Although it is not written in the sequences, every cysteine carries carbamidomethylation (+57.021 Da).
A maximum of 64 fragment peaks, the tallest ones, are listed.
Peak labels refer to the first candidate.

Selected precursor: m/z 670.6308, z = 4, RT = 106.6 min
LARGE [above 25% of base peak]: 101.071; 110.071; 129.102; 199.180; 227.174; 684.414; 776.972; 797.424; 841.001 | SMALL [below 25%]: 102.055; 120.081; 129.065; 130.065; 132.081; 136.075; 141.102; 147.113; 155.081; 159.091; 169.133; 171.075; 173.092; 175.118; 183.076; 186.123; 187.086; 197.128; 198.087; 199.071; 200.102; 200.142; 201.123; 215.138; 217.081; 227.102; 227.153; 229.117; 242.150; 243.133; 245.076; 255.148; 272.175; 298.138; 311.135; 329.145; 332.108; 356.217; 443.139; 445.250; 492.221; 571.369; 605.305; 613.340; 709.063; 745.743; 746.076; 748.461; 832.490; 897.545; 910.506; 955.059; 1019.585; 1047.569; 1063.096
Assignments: a2 at 199.180; y12++ at 684.414; y14++ at 776.972; b2 at 227.174; imm(Q) at 101.071; y15++ at 841.001; y16++ at 897.545; y1 at 175.118; y17++ at 955.059; int. SED at 332.108; y19++ at 1063.096; y15-NH3++ at 832.490; int. AQ at 200.102; int. EAQ-H2O at 311.135; int. IE at 243.133; imm(E) at 102.055; y13++ at 748.461; int. IE-CO at 215.138; y10++ at 571.369; int. VT at 201.123; y18++ at 1019.585; b3 at 356.217; int. GK at 186.123; int. SE at 217.081; int. SE-H2O at 199.071; int. LQ at 242.150; int. PEA at 298.138; y19+++ at 709.063; int. EAQ at 329.145; int. PE at 227.102; int. DL at 229.117; int. ED at 245.076
Potential peptides:
1. IIEAQSEDLQGKPEAIIEK[Trimethyl]IVTGR [medium]
Neutral mass: 2678.494 Da

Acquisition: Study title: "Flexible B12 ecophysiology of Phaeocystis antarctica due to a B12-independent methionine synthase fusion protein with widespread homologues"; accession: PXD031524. Sample: Phaeocystis antarctica. The digesting enzyme was trypsin. Analysis was carried out on Q Exactive.